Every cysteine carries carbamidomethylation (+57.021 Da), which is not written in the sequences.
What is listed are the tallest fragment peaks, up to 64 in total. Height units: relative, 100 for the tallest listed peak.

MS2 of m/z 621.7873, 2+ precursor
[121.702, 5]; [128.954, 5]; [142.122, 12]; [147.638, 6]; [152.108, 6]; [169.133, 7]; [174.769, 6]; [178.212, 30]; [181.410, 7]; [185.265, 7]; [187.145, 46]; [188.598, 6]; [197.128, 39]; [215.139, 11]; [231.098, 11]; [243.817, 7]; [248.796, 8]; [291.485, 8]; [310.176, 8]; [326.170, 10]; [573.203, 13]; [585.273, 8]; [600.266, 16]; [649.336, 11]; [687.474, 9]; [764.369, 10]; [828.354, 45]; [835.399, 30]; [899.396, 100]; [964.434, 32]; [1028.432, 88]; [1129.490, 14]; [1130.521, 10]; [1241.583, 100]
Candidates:
  LTEADQM(ox)QYK (prob. 0.99)
Modified residues: oxidation on M7
Explained intensity: 61%
Bonds covered: 6 of 9
Residues the ladder does not order: D5-Q6, M7-Q8, Y9-K10
Annotation:
- y7+, 899.396
- y8+, 1028.432
- a2+, 187.145
- y6+, 828.354
- b2-H2O+, 197.128
- y8-CH4SO+, 964.434
- y7-CH4SO+, 835.399
- y9+, 1129.490
- b2+, 215.139
- internal-TE, 231.098
- b3-H2O+, 326.170
- y4+, 585.273
- y2+, 310.176

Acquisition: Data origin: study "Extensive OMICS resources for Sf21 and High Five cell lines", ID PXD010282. The study covers Spodoptera frugiperda and Trichoplusia ni. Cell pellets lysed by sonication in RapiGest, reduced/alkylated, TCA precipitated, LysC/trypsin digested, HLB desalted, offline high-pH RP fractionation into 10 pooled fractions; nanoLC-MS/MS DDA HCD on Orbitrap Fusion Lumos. Cleaved with trypsin. Charge deconvolution was applied to those fragments whose charge was readable.